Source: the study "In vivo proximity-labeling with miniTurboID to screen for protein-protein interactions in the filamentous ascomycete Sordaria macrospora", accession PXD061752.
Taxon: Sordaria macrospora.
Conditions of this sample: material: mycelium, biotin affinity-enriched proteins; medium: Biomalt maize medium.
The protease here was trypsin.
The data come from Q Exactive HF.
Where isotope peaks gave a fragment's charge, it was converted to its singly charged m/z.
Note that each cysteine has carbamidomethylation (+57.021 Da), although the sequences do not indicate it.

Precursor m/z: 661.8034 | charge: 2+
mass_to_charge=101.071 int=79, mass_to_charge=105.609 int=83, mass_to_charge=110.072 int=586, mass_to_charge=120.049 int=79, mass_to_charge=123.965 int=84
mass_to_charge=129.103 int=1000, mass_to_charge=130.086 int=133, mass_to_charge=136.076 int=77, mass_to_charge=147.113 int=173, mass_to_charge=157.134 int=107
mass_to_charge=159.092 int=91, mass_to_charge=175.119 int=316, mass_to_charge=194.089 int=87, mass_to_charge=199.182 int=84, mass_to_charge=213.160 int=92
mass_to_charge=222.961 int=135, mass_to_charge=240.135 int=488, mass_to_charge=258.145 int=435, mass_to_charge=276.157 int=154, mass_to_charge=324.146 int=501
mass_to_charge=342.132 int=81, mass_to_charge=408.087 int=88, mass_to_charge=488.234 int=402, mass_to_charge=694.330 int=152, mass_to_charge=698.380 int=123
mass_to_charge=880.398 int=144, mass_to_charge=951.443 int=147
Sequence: WHEGDPLPDEK - confident
Mods: none; Chemical formula: C59H83N15O20; Precursor error: -1.2 ppm; Share of listed intensity explained: 62%; Backbone bonds with an ion: 5 of 10; Observed mass: 1321.592 Da; Order not shown by the fragments: W1-H2, E3-D5, P6-L7, P8-D9
Peak annotations: imm. H = 110.072; y1-H2O+ = 129.103; y1-NH3+ = 130.086; y1+ = 147.113; imm. W = 159.092; y2-H2O+ = 258.145; y2+ = 276.157; b2+ = 324.146; int(PDE) = 342.132; y4+ = 488.234; y6+ = 698.380